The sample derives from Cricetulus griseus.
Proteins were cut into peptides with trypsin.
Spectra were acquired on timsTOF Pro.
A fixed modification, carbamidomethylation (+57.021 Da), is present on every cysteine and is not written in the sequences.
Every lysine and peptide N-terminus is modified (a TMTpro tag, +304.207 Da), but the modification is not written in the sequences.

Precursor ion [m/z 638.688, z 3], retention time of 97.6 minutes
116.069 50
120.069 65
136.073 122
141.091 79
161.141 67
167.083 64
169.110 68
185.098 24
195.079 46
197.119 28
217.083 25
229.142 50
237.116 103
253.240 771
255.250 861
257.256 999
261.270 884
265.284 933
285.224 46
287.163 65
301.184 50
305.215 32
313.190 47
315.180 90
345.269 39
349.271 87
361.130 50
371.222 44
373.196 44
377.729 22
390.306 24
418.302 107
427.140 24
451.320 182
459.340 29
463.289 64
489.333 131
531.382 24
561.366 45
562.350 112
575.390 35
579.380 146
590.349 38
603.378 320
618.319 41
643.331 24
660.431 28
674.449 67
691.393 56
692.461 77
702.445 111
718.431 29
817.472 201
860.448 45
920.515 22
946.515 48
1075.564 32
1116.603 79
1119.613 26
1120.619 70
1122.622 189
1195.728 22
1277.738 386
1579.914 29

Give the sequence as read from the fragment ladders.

The precursor is at m/z 638.688, its charge is 3+, and its neutral mass is 1913.042 Da.

Here is the y series, read from the C-terminus and starting from water plus a proton (19.018):
y1 451.320: +432.302 = K(+304.21)
y2 579.380: +128.060 = Q
y3 692.461: +113.081 = L/I
MH+ exceeds the last y ion by 1221.59, corresponding to an unassigned stretch

The b series is read from the N-terminus and starts from a proton (1.007):
b1 418.302: +417.295 = L/I with the terminal +304.21
b2 489.333: +71.031 = A
b3 603.378: +114.045 = N
b4 702.445: +99.067 = V
b5 817.472: +115.027 = D
b6 946.515: +129.043 = E
b7 1075.564: +129.049 = E

Joining the ladders at b 1075.564 and y 692.461: 147.03 = M(+15.99)

The peptide assignment is LANVDEEM(ox)LQK, for which the calculated mass is 1913.043 Da. The masses do not tell L from I, so that choice is not read from the ladders.

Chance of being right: 99%
Interpreted peaks: b(3) at 603.378, b(5) at 817.472, y(1) at 451.320, y(2) at 579.380, b(2) at 489.333, y(2)-NH3 at 562.350, b(4) at 702.445, b(1) at 418.302, y(3) at 692.461, y(3)-H2O at 674.449, b(6) at 946.515, y(2)-H2O at 561.366, b(7) at 1075.564, intact tag at 305.215, a(1) at 390.306